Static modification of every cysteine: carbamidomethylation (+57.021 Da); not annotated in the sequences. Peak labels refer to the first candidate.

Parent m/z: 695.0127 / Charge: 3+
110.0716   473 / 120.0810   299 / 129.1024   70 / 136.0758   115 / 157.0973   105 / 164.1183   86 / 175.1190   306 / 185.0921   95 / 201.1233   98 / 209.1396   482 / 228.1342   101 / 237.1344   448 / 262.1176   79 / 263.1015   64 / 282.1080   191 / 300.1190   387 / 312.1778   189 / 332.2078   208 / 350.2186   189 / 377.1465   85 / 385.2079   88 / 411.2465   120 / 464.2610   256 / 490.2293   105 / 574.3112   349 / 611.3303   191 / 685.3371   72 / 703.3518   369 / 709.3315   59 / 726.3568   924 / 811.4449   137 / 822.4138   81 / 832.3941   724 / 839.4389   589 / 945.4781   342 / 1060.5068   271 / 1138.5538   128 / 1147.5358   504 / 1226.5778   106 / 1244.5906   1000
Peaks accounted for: 110.0716 imm. H; 120.0810 imm. F; 136.0758 imm. Y; 157.0973 internal PS-CO; 175.1190 y1; 185.0921 internal PS; 209.1396 a2; 228.1342 internal IN; 237.1344 b2; 262.1176 internal NF; 263.1015 internal FD; 282.1080 internal PSD-H2O; 300.1190 internal PSD; 312.1778 y2; 332.2078 b3-H2O; 350.2186 b3; 377.1465 internal NFD; 411.2465 y3; 464.2610 b4; 490.2293 internal INFD; 574.3112 y4; 611.3303 b5; 685.3371 y5-H2O; 703.3518 y5; 709.3315 b6-NH3; 726.3568 b6; 811.4449 a7; 822.4138 b7-NH3; 832.3941 y6; 839.4389 b7; 945.4781 y7; 1060.5068 y8; 1138.5538 b10; 1147.5358 y9; 1226.5778 y10-H2O; 1244.5906 y10
Rank 1: HVINFDLPSDIEEYVHR
Match probability: 0.99
Modifications: none
Explained intensity: 97%
Order taken from the database: H1-V2

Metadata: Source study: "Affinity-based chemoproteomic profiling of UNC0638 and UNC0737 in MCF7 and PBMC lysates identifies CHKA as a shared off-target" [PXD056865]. Organism: Homo sapiens. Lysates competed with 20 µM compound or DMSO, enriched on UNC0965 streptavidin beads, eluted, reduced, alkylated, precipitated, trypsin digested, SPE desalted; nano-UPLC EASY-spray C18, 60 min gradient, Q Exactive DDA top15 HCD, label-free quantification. The digestion used trypsin. Run on Q Exactive. Charge deconvolution was applied to those fragments whose charge was readable.